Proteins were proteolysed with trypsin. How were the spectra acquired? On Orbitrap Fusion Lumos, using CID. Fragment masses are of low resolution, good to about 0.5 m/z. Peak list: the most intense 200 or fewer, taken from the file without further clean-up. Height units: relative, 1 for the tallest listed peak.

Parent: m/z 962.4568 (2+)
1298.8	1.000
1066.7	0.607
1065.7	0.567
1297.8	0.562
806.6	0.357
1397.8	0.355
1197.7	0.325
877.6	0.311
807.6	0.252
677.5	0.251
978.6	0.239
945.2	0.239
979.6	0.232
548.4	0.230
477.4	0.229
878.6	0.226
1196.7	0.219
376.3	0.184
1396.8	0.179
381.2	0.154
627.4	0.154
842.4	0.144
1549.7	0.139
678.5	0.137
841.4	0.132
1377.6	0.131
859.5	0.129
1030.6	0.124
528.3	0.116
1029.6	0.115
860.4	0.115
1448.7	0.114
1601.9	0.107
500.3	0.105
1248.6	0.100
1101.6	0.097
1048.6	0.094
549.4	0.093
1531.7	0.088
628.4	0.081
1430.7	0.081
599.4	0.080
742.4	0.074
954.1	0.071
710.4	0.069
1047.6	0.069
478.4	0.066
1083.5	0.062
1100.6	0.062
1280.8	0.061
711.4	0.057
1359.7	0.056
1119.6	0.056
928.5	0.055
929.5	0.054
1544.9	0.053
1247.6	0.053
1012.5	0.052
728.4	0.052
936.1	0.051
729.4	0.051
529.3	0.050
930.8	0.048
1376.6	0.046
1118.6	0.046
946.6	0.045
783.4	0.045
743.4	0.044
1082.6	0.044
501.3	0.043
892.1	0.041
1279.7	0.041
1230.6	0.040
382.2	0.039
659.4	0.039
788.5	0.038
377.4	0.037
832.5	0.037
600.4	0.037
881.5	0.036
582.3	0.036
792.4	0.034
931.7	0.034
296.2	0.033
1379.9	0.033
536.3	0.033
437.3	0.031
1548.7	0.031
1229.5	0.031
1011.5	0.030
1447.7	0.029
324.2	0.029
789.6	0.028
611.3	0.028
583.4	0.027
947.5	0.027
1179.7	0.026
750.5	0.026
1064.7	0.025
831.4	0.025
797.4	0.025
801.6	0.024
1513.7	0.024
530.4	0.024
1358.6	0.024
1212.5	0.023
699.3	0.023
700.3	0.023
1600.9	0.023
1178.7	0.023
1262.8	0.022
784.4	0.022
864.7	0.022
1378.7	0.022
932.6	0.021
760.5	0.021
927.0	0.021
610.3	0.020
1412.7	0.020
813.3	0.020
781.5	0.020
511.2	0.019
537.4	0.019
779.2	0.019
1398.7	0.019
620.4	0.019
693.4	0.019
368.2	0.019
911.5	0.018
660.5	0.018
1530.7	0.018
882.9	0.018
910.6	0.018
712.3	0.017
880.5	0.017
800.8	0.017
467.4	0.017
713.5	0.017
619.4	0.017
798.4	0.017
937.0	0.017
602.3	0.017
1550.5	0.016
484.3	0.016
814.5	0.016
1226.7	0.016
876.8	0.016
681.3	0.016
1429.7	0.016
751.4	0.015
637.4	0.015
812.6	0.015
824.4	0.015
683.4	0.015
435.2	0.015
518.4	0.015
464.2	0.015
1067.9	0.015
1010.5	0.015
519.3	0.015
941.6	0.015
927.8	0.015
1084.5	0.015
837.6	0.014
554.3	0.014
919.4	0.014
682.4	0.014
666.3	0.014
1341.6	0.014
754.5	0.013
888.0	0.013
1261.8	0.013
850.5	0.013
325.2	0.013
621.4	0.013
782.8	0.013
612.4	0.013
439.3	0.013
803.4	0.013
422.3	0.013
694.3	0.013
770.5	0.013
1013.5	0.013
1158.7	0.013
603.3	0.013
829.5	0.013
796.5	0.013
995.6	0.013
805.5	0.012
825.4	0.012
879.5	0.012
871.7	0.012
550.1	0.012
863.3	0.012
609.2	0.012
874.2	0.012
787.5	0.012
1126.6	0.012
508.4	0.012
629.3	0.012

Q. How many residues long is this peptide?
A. 15 amino acid residues.

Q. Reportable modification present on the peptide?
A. Yes, it is modified: carbamidomethylation on C1 and a TMT 6/10/11-plex tag on K15.

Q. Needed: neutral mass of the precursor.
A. M = (m/z − 1.00728) × 2 = 1922.899 Da.

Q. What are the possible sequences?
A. C(cam)YGFVTMSTAEEATK(tmt)
Confidence: 99%

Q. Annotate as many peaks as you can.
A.
296.2,a2
324.2,b2
376.3,y1
377.4,y1 M+1
381.2,b3
382.2,b3 M+1
477.4,y2
478.4,y2 M+1
500.3,a4
528.3,b4
529.3,b4 M+1
548.4,y3
549.4,y3 M+1
599.4,a5
627.4,b5
628.4,b5 M+1
659.4,y4-H2O
677.5,y4
678.5,y4 M+1
710.4,b6-H2O
728.4,b6
788.5,y5-H2O
806.6,y5
831.4,a7
841.4,b7-H2O
859.5,b7
877.6,y6
878.6,y6 M+1
928.5,b8-H2O
946.6,b8
947.5,b8 M+1
978.6,y7
1048.6,y8-NH3
1065.7,y8
1100.6,b10-H2O
1118.6,b10
1178.7,y9-H2O
1179.7,y9-NH3
1196.7,y9
1229.5,b11-H2O
1247.6,b11
1279.7,y10-H2O
1280.8,y10-NH3
1297.8,y10
1358.6,b12-H2O
1376.6,b12
1379.9,y11-NH3
1396.8,y11
1447.7,b13
1548.7,b14
1600.9,y13

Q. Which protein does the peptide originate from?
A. Scaffold attachment factor B1 (SAFB, Q15424), residues 448 to 462.

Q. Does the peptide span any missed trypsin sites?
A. No, none.